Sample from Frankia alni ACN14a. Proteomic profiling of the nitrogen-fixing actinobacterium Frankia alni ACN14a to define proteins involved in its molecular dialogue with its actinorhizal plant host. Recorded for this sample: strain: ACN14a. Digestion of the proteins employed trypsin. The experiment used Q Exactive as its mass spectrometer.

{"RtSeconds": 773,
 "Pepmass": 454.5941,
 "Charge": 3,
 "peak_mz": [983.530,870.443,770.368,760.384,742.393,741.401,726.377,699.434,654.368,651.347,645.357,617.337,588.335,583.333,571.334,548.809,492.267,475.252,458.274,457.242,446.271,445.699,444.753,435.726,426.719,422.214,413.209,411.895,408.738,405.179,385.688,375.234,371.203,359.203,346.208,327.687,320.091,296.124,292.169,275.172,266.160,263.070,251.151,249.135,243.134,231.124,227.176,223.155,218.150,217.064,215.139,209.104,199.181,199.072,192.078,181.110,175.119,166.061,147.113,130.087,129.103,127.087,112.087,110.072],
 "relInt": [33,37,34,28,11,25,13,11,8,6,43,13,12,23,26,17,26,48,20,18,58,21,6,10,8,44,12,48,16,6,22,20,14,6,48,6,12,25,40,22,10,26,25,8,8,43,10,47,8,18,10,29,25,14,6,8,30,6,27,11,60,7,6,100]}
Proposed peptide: KHIIESAHASLR
Chance of being right: 99%
PTMs: none
Calculated mass: 1360.7575 Da
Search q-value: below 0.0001
Protein: Potassium channel beta chain (FRAAL5130, Q0RFH3)
Residues: 97-108
Neutral mass: 1360.760 Da
Annotation:
- immonium H, 110.072
- immonium R-NH3, 112.087
- y1, 175.119
- b2-NH3, 249.135
- b2, 266.160
- y5++, 292.169
- y6++, 327.687
- y7++, 371.203
- y3, 375.234
- y11+++, 411.895
- y8-H2O++, 426.719
- y8++, 435.726
- y4, 446.271
- y9++, 492.267
- y10++, 548.809
- y5, 583.333
- y11++, 617.337
- y6, 654.368
- y7, 741.401
- y8, 870.443
- y9, 983.530
Likely co-fragmented peptide: M(ox)DGIEAGAK (2+), giving y1 147.113, y2 218.150, b2 263.070, y3 275.172, b3 320.091, y4 346.208, y5 475.252, y6 588.335, y7 645.357, y8 760.384